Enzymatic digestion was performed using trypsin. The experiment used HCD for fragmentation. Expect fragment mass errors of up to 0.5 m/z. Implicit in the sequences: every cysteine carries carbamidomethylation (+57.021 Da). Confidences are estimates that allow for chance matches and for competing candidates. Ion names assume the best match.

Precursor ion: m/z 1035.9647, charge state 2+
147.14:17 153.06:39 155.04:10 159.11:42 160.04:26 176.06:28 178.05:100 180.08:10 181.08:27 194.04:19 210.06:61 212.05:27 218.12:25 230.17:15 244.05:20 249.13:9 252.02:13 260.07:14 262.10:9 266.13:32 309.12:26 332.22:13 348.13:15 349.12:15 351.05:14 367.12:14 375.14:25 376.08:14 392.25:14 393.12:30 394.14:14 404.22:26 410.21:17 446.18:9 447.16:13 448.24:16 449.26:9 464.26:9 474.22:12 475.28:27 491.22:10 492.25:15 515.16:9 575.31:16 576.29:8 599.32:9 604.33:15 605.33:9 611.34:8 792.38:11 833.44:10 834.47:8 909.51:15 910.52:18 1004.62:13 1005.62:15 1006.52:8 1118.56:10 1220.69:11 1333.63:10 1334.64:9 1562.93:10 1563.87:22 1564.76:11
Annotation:
  159.11 imm W
  153.06 a1
  393.12 b3-NH3
  181.08 b1
  475.28 y4
  404.22 y3
  309.12 b2
  218.12 y2
  147.14 y1
  410.21 b3
  492.25 b4-NH3
  604.33 y5
  392.25 b3-H2O
  491.22 b4-H2O
  1118.56 y10
  1333.63 y12
  833.44 y7
  1334.64 y12 isotope
Suggested sequence: (carb)-HQTVTQNTNGNNDEAWAK (85%)
Formula: C84H127N29O33 | Calculated mass: 2069.9151 Da | Precursor mass error: -0.1 ppm | Share of listed intensity explained: 32% | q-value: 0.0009 | Measured neutral mass: 2069.915 Da | Order not shown by the fragments: V4-Q6, N7-T8, N9-N11, N12-D13